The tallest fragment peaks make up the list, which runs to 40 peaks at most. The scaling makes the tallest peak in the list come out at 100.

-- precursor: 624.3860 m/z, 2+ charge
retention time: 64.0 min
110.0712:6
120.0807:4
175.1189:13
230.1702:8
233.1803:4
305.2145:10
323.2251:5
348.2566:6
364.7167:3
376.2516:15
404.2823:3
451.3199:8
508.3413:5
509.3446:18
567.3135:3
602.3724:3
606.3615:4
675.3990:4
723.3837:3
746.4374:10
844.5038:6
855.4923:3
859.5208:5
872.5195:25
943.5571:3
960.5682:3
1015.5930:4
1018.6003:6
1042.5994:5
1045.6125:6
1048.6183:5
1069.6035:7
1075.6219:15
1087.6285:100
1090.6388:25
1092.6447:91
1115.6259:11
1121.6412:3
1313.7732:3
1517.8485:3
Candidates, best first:
1. (tmtpro)-APTTALTLR 0.99
Error: +0.4 ppm; Explained intensity: 20%; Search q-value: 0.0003; From protein: SH3 and multiple ankyrin repeat domains protein 2 (Shank2, Q9QX74); Protein positions: 362-370; Precursor neutral mass: 1246.757 Da
Matched peaks:
175.12 y1
305.21 tag ion
348.26 a1
376.25 b1
675.40 b4
746.44 b5
855.49 y8-NH3
859.52 b6
872.52 y8
960.57 b7

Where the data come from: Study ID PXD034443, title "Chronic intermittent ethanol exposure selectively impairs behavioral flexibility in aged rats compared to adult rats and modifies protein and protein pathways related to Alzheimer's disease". organism=Rattus norvegicus. The sample: material: hippocampus; time: young adult (8 weeks old at start); tmt mix: ethanol gavage and water gavage rats; fraction: 8. Protein digestion was performed with trypsin. The mass spectrometer was Q Exactive HF.